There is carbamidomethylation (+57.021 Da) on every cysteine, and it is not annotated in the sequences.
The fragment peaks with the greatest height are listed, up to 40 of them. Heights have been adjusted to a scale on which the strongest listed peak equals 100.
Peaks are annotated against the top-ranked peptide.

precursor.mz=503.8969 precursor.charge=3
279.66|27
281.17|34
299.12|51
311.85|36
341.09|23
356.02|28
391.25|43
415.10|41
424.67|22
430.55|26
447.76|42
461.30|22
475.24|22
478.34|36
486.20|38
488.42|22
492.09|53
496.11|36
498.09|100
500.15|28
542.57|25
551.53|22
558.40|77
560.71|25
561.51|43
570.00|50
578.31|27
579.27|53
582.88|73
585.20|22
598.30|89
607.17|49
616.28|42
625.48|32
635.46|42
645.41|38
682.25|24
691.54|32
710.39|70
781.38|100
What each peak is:
299.12 → y(8)^3+
341.09 → y(3)
391.25 → y(7)^2+
447.76 → y(8)^2+
461.30 → y(4)-NH3 or y(13)^3+
478.34 → y(4)
498.09 → parent-H2O^3+
570.00 → y(10)^2+
579.27 → y(5)
585.20 → b(11)^2+
616.28 → b(6)
682.25 → b(13)^2+ or y(13)-H2O^2+
691.54 → y(13)^2+
710.39 → y(6)
781.38 → y(7)
Assignment: QGGEEDIAMTHGHK (99%)
PTMs: none
Formula: C61H96N20O23S
Calculated mass: 1508.6678 Da
Matched intensity: 43%
Stretches of unproven order: G2-E4, E5-D6, G12-K14

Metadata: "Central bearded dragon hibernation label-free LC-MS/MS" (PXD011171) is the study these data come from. Source species: Pogona vitticeps. The protein sample was treated with trypsin for digestion. The instrument in this experiment was Orbitrap Fusion Lumos. MS2 resolution: low (0.5 m/z tolerance).